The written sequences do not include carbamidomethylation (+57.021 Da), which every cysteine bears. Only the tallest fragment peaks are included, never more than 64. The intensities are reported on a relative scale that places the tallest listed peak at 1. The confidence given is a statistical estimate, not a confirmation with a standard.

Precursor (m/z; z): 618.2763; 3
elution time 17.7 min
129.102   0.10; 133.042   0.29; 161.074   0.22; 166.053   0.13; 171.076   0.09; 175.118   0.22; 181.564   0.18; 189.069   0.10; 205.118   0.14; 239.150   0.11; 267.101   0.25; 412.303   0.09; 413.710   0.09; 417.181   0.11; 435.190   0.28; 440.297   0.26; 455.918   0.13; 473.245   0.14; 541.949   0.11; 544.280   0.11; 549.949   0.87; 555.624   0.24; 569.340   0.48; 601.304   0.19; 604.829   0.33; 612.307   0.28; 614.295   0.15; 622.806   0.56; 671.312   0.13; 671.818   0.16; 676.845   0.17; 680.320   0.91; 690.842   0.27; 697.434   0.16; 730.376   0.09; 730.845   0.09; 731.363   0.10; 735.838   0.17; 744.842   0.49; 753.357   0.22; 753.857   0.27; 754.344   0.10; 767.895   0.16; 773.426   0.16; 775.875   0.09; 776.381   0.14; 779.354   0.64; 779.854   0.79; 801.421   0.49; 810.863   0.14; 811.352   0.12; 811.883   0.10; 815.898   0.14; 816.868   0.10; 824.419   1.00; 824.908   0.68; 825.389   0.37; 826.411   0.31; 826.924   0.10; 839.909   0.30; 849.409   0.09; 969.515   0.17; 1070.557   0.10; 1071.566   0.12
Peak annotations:
| m/z | ion |
|---|---|
| 205.118 | y2 +VS |
| 440.297 | b4 |
| 569.340 | b5 +E |
| 697.434 | b6 +K |
| 622.806 | b11++ |
| 680.320 | b12++ +D |
| 744.842 | b13++ +E |
| 239.150 | b2-NH3 |
| 614.295 | b11-NH3++ |
| 671.312 | b12-H2O++ |
| 735.838 | b13-H2O++ |
| 412.303 | a4 |
| 133.042 | imm C(cam) |
| 671.818 | b12-H2O++ iso1 |
Peptide call: VRAIEKGCSQDDECVS
Probability: 0.90
Not ruled out: none found
Modifications: only the fixed ones | Elemental formula: C72H121N23O30S2 | Calculated monoisotopic mass: 1851.8091 Da | Precursor error: -1.1 ppm | Share of listed intensity explained: 26% | Cleavages seen: 7 of 15 | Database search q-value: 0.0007 | Specificity: one end was not made by the enzyme | Order not shown by the fragments: V1-I4, G7-D11, V15-S16

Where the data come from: Sample source (organism): Homo sapiens. Protein digestion was performed with chymotrypsin. Fragmentation by HCD; spectra measured on Orbitrap Eclipse.